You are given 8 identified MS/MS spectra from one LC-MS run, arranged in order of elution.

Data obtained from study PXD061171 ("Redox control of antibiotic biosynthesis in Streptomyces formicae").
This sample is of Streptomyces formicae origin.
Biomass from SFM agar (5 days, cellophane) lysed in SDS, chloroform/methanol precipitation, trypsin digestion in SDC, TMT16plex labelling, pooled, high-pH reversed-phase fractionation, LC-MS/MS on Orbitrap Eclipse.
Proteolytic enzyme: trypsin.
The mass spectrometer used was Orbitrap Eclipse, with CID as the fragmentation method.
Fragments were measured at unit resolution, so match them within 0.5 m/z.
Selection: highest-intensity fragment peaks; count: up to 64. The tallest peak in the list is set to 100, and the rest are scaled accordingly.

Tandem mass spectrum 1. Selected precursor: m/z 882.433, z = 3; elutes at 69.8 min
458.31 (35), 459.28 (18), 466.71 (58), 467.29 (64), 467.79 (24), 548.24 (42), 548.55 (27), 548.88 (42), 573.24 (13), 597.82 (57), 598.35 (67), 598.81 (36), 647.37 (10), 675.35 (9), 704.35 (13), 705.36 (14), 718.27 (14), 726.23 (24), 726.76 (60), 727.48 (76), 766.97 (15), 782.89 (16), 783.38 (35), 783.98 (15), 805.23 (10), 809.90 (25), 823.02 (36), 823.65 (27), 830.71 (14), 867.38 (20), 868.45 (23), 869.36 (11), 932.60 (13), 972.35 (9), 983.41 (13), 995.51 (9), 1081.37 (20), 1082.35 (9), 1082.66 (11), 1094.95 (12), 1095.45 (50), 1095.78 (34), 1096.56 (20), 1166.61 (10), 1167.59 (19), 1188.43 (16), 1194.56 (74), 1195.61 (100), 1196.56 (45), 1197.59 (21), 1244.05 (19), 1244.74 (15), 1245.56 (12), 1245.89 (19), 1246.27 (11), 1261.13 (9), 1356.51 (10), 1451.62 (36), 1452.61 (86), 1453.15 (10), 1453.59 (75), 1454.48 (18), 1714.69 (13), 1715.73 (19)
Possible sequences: {"(+304.21)-RGGEIDYVPGTDVDYMDVSPR": "very high, 99%"}
Elemental formula: C108[13C]7H178N28[15N]2O39S | Precursor neutral mass: 2644.277 Da
Peak identities:
458.31 35 y4
459.28 18 unknown
466.71 58 b6++
467.29 64 unknown
467.79 24 unknown
548.24 42 b7++
548.55 27 unknown
548.88 42 unknown
573.24 13 y5
597.82 57 b8++
598.35 67 unknown
598.81 36 unknown
647.37 10 unknown
675.35 9 b10++
704.35 13 y6 or b4
705.36 14 unknown
718.27 14 unknown
726.23 24 unknown
726.76 60 y13++
727.48 76 unknown
766.97 15 y14-H2O++
782.89 16 unknown
783.38 35 b12++
783.98 15 unknown
805.23 10 unknown
809.90 25 unknown
823.02 36 unknown
823.65 27 b13-H2O++
830.71 14 unknown
867.38 20 y7
868.45 23 unknown
869.36 11 unknown
932.60 13 b6
972.35 9 unknown
983.41 13 unknown
995.51 9 unknown
1081.37 20 y9
1082.35 9 y9 isotope
1082.66 11 unknown
1094.95 12 b17++
1095.45 50 b7
1095.78 34 unknown
1096.56 20 unknown
1166.61 10 a8
1167.59 19 unknown
1188.43 16 unknown
1194.56 74 b8
1195.61 100 unknown
1196.56 45 unknown
1197.59 21 unknown
1244.05 19 unknown
1244.74 15 unknown
1245.56 12 unknown
1245.89 19 unknown
1246.27 11 unknown
1261.13 9 unknown
1356.51 10 unknown
1451.62 36 y13
1452.61 86 unknown
1453.15 10 unknown
1453.59 75 unknown
1454.48 18 unknown
1714.69 13 unknown
1715.73 19 unknown

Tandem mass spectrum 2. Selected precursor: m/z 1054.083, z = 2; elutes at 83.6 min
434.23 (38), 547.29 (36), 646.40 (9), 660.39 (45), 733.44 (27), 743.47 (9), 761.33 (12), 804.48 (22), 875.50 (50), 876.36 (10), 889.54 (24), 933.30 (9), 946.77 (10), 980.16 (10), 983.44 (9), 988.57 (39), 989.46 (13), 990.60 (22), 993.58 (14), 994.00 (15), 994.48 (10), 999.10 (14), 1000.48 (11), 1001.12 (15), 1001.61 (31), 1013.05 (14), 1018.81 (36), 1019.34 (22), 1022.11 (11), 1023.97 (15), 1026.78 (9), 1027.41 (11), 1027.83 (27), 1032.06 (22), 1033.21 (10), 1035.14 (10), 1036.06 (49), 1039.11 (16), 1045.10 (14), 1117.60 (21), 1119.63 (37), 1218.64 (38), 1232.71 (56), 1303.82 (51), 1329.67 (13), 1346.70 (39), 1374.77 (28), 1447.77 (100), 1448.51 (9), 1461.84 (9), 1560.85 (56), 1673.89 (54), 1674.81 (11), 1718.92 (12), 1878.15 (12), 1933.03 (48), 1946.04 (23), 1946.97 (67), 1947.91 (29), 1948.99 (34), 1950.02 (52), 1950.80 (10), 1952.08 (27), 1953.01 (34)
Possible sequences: {"(+304.21)-ELLTQTEIAASSAVVDR": "very high, 99%"}
Elemental formula: C84[13C]7H156N22[15N]2O32 | Precursor neutral mass: 2106.151 Da
Peak identities:
434.23 38 b1
547.29 36 b2
646.40 9 y6
660.39 45 b3
733.44 27 y7 or a4
743.47 9 b4-H2O
761.33 12 unknown
804.48 22 y8
875.50 50 y9
876.36 10 y9 isotope
889.54 24 b5
933.30 9 unknown
946.77 10 unknown
980.16 10 unknown
983.44 9 unknown
988.57 39 y10
989.46 13 y10 isotope
990.60 22 b6
993.58 14 unknown
994.00 15 unknown
994.48 10 unknown
999.10 14 unknown
1000.48 11 unknown
1001.12 15 unknown
1001.61 31 unknown
1013.05 14 unknown
1018.81 36 unknown
1019.34 22 unknown
1022.11 11 unknown
1023.97 15 unknown
1026.78 9 unknown
1027.41 11 unknown
1027.83 27 unknown
1032.06 22 unknown
1033.21 10 unknown
1035.14 10 unknown
1036.06 49 unknown
1039.11 16 unknown
1045.10 14 precursor-H2O++
1117.60 21 y11
1119.63 37 b7
1218.64 38 y12
1232.71 56 b8
1303.82 51 b9
1329.67 13 y13-NH3
1346.70 39 y13
1374.77 28 b10
1447.77 100 y14
1448.51 9 unknown
1461.84 9 b11
1560.85 56 y15
1673.89 54 y16
1674.81 11 y16 isotope
1718.92 12 b14
1878.15 12 unknown
1933.03 48 b16
1946.04 23 unknown
1946.97 67 unknown
1947.91 29 unknown
1948.99 34 unknown
1950.02 52 unknown
1950.80 10 unknown
1952.08 27 unknown
1953.01 34 unknown

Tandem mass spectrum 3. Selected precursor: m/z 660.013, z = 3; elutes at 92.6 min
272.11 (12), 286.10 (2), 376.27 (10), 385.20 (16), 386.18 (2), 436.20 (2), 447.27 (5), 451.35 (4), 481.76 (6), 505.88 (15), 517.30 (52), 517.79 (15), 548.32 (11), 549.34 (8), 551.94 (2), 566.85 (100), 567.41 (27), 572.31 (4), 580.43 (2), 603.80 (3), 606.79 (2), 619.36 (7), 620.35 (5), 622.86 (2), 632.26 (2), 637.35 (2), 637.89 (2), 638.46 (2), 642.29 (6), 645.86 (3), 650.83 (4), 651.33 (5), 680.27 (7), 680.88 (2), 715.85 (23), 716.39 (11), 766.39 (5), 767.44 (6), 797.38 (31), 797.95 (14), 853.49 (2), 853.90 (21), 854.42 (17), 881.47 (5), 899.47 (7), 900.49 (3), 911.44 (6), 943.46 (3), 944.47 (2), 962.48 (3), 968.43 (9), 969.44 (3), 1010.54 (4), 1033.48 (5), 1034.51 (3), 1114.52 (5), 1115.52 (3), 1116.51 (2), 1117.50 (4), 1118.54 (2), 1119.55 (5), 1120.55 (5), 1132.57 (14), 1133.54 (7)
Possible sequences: {"(+304.21)-ESVFSGVSDFAYLPR": "high, 90%"}
Elemental formula: C85[13C]7H137N19[15N]2O27 | Precursor neutral mass: 1977.017 Da
Peak identities:
272.11 12 y2
286.10 2 unknown
376.27 10 unknown
385.20 16 y3
386.18 2 y3 isotope
436.20 2 unknown
447.27 5 unknown
451.35 4 unknown
481.76 6 unknown
505.88 15 b7++
517.30 52 unknown
517.79 15 unknown
548.32 11 y4
549.34 8 unknown
551.94 2 unknown
566.85 100 unknown
567.41 27 unknown
572.31 4 unknown
580.43 2 unknown
603.80 3 unknown
606.79 2 unknown
619.36 7 y5
620.35 5 unknown
622.86 2 unknown
632.26 2 unknown
637.35 2 unknown
637.89 2 unknown
638.46 2 unknown
642.29 6 unknown
645.86 3 unknown
650.83 4 unknown
651.33 5 unknown
680.27 7 unknown
680.88 2 unknown
715.85 23 b11++
716.39 11 unknown
766.39 5 y6
767.44 6 b4
797.38 31 b12++
797.95 14 unknown
853.49 2 unknown
853.90 21 b13++
854.42 17 b5
881.47 5 y7
899.47 7 unknown
900.49 3 unknown
911.44 6 b6
943.46 3 unknown
944.47 2 unknown
962.48 3 unknown
968.43 9 y8
969.44 3 y8 isotope
1010.54 4 b7
1033.48 5 unknown
1034.51 3 unknown
1114.52 5 unknown
1115.52 3 unknown
1116.51 2 unknown
1117.50 4 unknown
1118.54 2 unknown
1119.55 5 unknown
1120.55 5 unknown
1132.57 14 unknown
1133.54 7 unknown

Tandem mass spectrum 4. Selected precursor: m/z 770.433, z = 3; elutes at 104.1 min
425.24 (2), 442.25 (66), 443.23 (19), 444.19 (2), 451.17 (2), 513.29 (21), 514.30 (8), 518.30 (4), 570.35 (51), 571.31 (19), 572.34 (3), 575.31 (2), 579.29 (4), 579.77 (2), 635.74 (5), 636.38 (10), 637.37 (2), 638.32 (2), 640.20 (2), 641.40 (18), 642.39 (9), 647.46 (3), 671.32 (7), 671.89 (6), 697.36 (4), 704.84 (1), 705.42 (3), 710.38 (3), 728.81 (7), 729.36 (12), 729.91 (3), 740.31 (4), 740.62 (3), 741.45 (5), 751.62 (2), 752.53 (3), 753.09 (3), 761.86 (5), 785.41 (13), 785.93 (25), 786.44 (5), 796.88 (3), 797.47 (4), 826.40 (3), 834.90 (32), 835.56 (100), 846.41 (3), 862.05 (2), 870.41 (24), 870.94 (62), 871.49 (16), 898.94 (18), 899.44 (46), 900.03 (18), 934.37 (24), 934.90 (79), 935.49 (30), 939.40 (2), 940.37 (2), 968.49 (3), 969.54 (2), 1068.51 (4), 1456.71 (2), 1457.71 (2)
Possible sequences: {"(+304.21)-GGVGPGGIEELADLVAGAPGLR": "very high, 99%"}
Elemental formula: C95[13C]7H170N26[15N]2O32 | Precursor neutral mass: 2308.277 Da
Peak identities:
425.24 2 y4-NH3
442.25 66 y4
443.23 19 y4 isotope
444.19 2 unknown
451.17 2 unknown
513.29 21 y5
514.30 8 y5 isotope
518.30 4 b3
570.35 51 y6
571.31 19 y6 isotope
572.34 3 unknown
575.31 2 b4
579.29 4 unknown
579.77 2 unknown
635.74 5 b11++
636.38 10 unknown
637.37 2 unknown
638.32 2 unknown
640.20 2 unknown
641.40 18 y7
642.39 9 y7 isotope
647.46 3 unknown
671.32 7 b12++
671.89 6 unknown
697.36 4 unknown
704.84 1 unknown
705.42 3 unknown
710.38 3 unknown
728.81 7 b13++
729.36 12 b6
729.91 3 unknown
740.31 4 y8
740.62 3 unknown
741.45 5 unknown
751.62 2 unknown
752.53 3 unknown
753.09 3 unknown
761.86 5 unknown
785.41 13 b14++
785.93 25 unknown
786.44 5 b7
796.88 3 unknown
797.47 4 unknown
826.40 3 unknown
834.90 32 b15++
835.56 100 unknown
846.41 3 unknown
862.05 2 unknown
870.41 24 unknown
870.94 62 b16++
871.49 16 unknown
898.94 18 b17++
899.44 46 unknown
900.03 18 unknown
934.37 24 unknown
934.90 79 b18++
935.49 30 unknown
939.40 2 unknown
940.37 2 unknown
968.49 3 y10
969.54 2 y10 isotope
1068.51 4 unknown
1456.71 2 b13
1457.71 2 unknown

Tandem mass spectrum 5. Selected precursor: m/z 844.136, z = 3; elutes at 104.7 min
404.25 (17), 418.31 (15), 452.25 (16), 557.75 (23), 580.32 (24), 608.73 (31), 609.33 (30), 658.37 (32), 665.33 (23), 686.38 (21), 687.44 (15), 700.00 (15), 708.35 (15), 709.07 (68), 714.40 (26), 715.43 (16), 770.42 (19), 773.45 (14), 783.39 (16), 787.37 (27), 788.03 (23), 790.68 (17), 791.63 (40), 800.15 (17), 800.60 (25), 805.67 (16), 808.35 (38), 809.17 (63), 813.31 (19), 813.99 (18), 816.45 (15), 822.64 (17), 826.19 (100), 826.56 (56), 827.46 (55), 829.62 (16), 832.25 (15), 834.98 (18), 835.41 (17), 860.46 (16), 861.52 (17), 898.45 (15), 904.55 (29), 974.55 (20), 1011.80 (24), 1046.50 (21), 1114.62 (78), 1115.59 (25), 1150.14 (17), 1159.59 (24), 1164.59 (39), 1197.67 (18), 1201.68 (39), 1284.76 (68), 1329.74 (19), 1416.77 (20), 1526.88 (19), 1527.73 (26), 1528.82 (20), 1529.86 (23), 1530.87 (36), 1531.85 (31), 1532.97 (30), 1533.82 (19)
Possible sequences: {"(+304.21)-IGAGPC(+57.02)WIGLSPIGGQGFLLGR": "high, 90%"}
Elemental formula: C110[13C]7H185N29[15N]2O29S | Precursor neutral mass: 2529.386 Da
Peak identities:
404.25 17 unknown
418.31 15 b1
452.25 16 unknown
557.75 23 y11++
580.32 24 unknown
608.73 31 unknown
609.33 30 unknown
658.37 32 y13++
665.33 23 unknown
686.38 21 y14++
687.44 15 unknown
700.00 15 b11-H2O++
708.35 15 unknown
709.07 68 b11++
714.40 26 unknown
715.43 16 unknown
770.42 19 unknown
773.45 14 y7-NH3
783.39 16 unknown
787.37 27 unknown
788.03 23 unknown
790.68 17 y7
791.63 40 unknown
800.15 17 unknown
800.60 25 unknown
805.67 16 unknown
808.35 38 unknown
809.17 63 unknown
813.31 19 unknown
813.99 18 b13++
816.45 15 unknown
822.64 17 unknown
826.19 100 unknown
826.56 56 unknown
827.46 55 unknown
829.62 16 unknown
832.25 15 unknown
834.98 18 unknown
835.41 17 unknown
860.46 16 b6
861.52 17 unknown
898.45 15 unknown
904.55 29 y9
974.55 20 unknown
1011.80 24 unknown
1046.50 21 b7
1114.62 78 y11
1115.59 25 y11 isotope
1150.14 17 b20++
1159.59 24 b8
1164.59 39 unknown
1197.67 18 unknown
1201.68 39 y12
1284.76 68 unknown
1329.74 19 b10
1416.77 20 b11
1526.88 19 unknown
1527.73 26 unknown
1528.82 20 unknown
1529.86 23 unknown
1530.87 36 unknown
1531.85 31 unknown
1532.97 30 unknown
1533.82 19 unknown

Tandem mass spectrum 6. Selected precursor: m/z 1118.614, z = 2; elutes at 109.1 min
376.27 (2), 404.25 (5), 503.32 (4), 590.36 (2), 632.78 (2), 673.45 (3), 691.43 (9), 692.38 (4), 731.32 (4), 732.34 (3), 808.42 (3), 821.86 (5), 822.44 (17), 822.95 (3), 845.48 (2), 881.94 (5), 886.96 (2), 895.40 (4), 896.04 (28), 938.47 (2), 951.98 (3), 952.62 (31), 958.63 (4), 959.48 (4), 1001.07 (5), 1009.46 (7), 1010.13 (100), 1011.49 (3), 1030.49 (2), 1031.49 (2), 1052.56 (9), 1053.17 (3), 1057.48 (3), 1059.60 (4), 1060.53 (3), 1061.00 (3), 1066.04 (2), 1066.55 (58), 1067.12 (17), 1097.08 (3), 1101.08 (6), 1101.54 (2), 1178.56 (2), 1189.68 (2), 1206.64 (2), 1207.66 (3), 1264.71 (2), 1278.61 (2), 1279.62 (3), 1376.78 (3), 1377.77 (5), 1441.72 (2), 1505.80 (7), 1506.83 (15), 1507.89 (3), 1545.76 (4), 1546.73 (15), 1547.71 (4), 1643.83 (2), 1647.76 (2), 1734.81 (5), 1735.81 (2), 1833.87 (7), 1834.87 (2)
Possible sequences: {"(+304.21)-VVSTPGLTFGLEHFLDLS": "high, 90%"}
Elemental formula: C98[13C]7H163N21[15N]2O30 | Precursor neutral mass: 2235.213 Da
Peak identities:
376.27 2 a1
404.25 5 b1
503.32 4 b2
590.36 2 b3
632.78 2 unknown
673.45 3 b4-H2O
691.43 9 b4
692.38 4 b4 isotope
731.32 4 y6
732.34 3 unknown
808.42 3 unknown
821.86 5 unknown
822.44 17 b13++
822.95 3 unknown
845.48 2 b6
881.94 5 unknown
886.96 2 unknown
895.40 4 unknown
896.04 28 unknown
938.47 2 unknown
951.98 3 b15++
952.62 31 unknown
958.63 4 b7
959.48 4 unknown
1001.07 5 unknown
1009.46 7 unknown
1010.13 100 unknown
1011.49 3 unknown
1030.49 2 y9
1031.49 2 unknown
1052.56 9 unknown
1053.17 3 unknown
1057.48 3 unknown
1059.60 4 b8
1060.53 3 b8 isotope
1061.00 3 unknown
1066.04 2 unknown
1066.55 58 b17++
1067.12 17 unknown
1097.08 3 unknown
1101.08 6 unknown
1101.54 2 unknown
1178.56 2 unknown
1189.68 2 unknown
1206.64 2 b9
1207.66 3 unknown
1264.71 2 unknown
1278.61 2 y11
1279.62 3 unknown
1376.78 3 b11
1377.77 5 unknown
1441.72 2 unknown
1505.80 7 b12
1506.83 15 unknown
1507.89 3 unknown
1545.76 4 y14
1546.73 15 unknown
1547.71 4 unknown
1643.83 2 unknown
1647.76 2 unknown
1734.81 5 unknown
1735.81 2 unknown
1833.87 7 unknown
1834.87 2 unknown

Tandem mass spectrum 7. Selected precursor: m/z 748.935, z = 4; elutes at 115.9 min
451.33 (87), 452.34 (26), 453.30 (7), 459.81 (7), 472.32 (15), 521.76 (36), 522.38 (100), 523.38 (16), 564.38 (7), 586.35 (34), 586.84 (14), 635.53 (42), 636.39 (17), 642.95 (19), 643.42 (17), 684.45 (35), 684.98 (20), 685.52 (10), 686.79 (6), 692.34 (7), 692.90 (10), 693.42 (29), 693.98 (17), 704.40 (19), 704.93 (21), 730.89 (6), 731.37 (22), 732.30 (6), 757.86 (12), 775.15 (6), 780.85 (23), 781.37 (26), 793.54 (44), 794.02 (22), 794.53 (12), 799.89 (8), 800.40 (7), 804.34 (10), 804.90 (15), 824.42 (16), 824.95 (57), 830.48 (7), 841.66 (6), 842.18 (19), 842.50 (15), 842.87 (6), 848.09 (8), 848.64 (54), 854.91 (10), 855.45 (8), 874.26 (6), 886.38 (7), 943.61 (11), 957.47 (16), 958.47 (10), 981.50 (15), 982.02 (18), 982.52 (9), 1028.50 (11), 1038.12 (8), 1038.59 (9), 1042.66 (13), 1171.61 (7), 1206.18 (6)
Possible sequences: {"(+304.21)-ILEVALVELTEAC(+57.02)DTPLSVIAK(+304.21)": "high, 90%"}
Elemental formula: C122[13C]14H232N26[15N]4O41S | Precursor neutral mass: 2991.711 Da
Peak identities:
451.33 87 y1
452.34 26 y1 isotope
453.30 7 unknown
459.81 7 unknown
472.32 15 unknown
521.76 36 unknown
522.38 100 y2
523.38 16 y2 isotope
564.38 7 unknown
586.35 34 b8++
586.84 14 unknown
635.53 42 y3
636.39 17 y3 isotope
642.95 19 unknown
643.42 17 unknown
684.45 35 unknown
684.98 20 unknown
685.52 10 unknown
686.79 6 unknown
692.34 7 unknown
692.90 10 unknown
693.42 29 unknown
693.98 17 unknown
704.40 19 y10++
704.93 21 unknown
730.89 6 y11-H2O++
731.37 22 unknown
732.30 6 unknown
757.86 12 b11++
775.15 6 unknown
780.85 23 unknown
781.37 26 unknown
793.54 44 b12++
794.02 22 unknown
794.53 12 unknown
799.89 8 unknown
800.40 7 unknown
804.34 10 unknown
804.90 15 y12++
824.42 16 unknown
824.95 57 unknown
830.48 7 b5
841.66 6 unknown
842.18 19 unknown
842.50 15 unknown
842.87 6 unknown
848.09 8 unknown
848.64 54 unknown
854.91 10 y13++
855.45 8 unknown
874.26 6 unknown
886.38 7 unknown
943.61 11 b6
957.47 16 unknown
958.47 10 unknown
981.50 15 unknown
982.02 18 b15++
982.52 9 unknown
1028.50 11 unknown
1038.12 8 unknown
1038.59 9 unknown
1042.66 13 b7
1171.61 7 b8
1206.18 6 unknown

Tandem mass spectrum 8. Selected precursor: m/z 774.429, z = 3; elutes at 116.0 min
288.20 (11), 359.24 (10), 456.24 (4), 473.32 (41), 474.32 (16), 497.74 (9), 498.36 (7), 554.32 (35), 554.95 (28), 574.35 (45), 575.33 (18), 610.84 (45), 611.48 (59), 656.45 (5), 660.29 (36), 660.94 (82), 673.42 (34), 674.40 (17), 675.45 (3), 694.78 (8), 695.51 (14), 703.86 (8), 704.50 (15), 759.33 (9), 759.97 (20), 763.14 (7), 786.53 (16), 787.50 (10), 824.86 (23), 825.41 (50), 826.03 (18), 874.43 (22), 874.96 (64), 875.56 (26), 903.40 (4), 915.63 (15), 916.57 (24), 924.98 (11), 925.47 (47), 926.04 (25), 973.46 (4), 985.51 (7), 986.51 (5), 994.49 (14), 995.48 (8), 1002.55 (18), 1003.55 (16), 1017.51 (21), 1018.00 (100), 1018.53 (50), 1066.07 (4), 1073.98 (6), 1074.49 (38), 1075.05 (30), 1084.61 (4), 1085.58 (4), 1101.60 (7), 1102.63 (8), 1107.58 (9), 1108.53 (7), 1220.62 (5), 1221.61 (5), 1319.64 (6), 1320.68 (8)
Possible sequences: {"(+304.21)-LC(+57.02)DTAELLVSELVTNALR": "high, 90%"}
Elemental formula: C94[13C]7H174N24[15N]2O33S | Precursor neutral mass: 2320.265 Da
Peak identities:
288.20 11 y2
359.24 10 y3
456.24 4 y4-NH3
473.32 41 y4
474.32 16 y4 isotope
497.74 9 b6++
498.36 7 unknown
554.32 35 b7++
554.95 28 unknown
574.35 45 y5
575.33 18 y5 isotope
610.84 45 unknown
611.48 59 unknown
656.45 5 y6-NH3
660.29 36 b9++
660.94 82 unknown
673.42 34 y6
674.40 17 y6 isotope
675.45 3 unknown
694.78 8 unknown
695.51 14 unknown
703.86 8 b10++
704.50 15 unknown
759.33 9 b11-H2O++
759.97 20 unknown
763.14 7 unknown
786.53 16 y7
787.50 10 y7 isotope
824.86 23 unknown
825.41 50 b12++
826.03 18 unknown
874.43 22 unknown
874.96 64 b13++
875.56 26 unknown
903.40 4 unknown
915.63 15 y8
916.57 24 unknown
924.98 11 unknown
925.47 47 b14++
926.04 25 unknown
973.46 4 unknown
985.51 7 y9-NH3
986.51 5 y9-NH3 isotope
994.49 14 b6
995.48 8 b6 isotope
1002.55 18 y9
1003.55 16 unknown
1017.51 21 unknown
1018.00 100 b16++
1018.53 50 unknown
1066.07 4 unknown
1073.98 6 unknown
1074.49 38 b17++
1075.05 30 unknown
1084.61 4 y10-NH3
1085.58 4 unknown
1101.60 7 y10
1102.63 8 unknown
1107.58 9 b7
1108.53 7 b7 isotope
1220.62 5 b8
1221.61 5 b8 isotope
1319.64 6 b9
1320.68 8 unknown